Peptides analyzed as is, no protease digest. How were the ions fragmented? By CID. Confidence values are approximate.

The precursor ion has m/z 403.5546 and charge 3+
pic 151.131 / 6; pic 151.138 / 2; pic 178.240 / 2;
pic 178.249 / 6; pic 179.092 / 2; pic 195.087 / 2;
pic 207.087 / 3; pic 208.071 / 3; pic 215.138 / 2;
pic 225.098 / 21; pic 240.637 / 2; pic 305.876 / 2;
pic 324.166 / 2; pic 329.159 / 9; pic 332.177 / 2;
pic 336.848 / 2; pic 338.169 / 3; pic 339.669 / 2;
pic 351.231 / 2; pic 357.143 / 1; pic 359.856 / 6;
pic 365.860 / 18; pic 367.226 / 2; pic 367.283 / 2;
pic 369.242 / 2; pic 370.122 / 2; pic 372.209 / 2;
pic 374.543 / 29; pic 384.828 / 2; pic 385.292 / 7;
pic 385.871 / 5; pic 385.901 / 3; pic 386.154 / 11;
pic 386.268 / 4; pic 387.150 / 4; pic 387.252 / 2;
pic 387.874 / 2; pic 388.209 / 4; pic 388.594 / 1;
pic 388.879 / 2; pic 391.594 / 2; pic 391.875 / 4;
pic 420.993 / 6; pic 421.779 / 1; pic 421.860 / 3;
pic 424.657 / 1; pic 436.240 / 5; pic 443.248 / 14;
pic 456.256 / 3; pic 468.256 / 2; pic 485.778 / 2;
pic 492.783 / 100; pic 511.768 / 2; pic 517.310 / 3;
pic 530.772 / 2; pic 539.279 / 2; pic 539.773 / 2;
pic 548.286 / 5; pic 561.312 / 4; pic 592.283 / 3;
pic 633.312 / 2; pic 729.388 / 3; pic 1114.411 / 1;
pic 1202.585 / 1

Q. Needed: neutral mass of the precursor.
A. A neutral mass of 1207.642 Da follows from (m/z − 1.00728) × 3.

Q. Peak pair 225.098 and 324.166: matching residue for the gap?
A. The two peaks differ by 99.068; this matches valine (V), residue mass 99.068.

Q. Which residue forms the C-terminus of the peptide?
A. Leucine or isoleucine, written L/I.

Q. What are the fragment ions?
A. y4 at 517.31 | y6 at 729.39 | y7++ at 443.25 | y8++ at 492.78 | y9++ at 561.31 | y9+++ at 374.54 | b2 at 225.10 | b3 at 324.17 | b4++ at 240.64 | b9++ at 539.28 | y2-H2O at 215.14 | b2-H2O at 207.09 | b9-NH3++ at 530.77 | int VRPD at 468.26

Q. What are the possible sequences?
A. SHVRPDRQTL, almost certain, 99%